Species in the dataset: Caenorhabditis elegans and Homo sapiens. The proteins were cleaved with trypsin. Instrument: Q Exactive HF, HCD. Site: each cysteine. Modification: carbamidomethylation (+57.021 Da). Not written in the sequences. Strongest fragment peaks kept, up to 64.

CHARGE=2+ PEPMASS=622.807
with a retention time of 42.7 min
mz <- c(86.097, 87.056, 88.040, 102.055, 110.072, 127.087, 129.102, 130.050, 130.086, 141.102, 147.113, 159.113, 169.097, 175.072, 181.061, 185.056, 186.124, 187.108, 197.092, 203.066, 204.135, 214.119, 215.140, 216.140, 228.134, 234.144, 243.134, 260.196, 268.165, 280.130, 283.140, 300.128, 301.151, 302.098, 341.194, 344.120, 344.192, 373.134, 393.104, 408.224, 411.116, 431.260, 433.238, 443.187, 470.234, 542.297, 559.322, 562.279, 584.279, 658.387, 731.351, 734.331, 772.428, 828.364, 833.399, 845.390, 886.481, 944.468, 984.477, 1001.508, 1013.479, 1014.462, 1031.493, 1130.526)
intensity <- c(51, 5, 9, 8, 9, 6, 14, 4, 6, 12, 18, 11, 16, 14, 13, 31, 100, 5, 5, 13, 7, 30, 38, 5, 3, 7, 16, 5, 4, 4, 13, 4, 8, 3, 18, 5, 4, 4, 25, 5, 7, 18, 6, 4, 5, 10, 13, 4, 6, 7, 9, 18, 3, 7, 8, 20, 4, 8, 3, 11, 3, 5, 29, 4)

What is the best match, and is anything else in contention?
1) NVSVNFNEHGK (confidence 99%)

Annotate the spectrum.
a1 87.056, E immonium 102.055, H immonium 110.072, y1-H2O 129.102, y1-NH3 130.086, y1 147.113, a2 186.124, y2-NH3 187.108, b2-NH3 197.092, y2 204.135, b2 214.119, b3-H2O 283.140, b3 301.151, y3 341.194, y4 470.234, y5 584.279, y6 731.351, y7-NH3 828.364, y7 845.390, y8 944.468, y9-H2O 1013.479, y9-NH3 1014.462, y9 1031.493

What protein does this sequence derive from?
Chromatin target of PRMT1 protein C-terminal domain-containing protein (aly-1, Q17561, Caenorhabditis elegans), residues 99 to 109.

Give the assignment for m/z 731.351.
m/z 731.351 is y6: the last 6 residues (FNEHGK), charge 1+.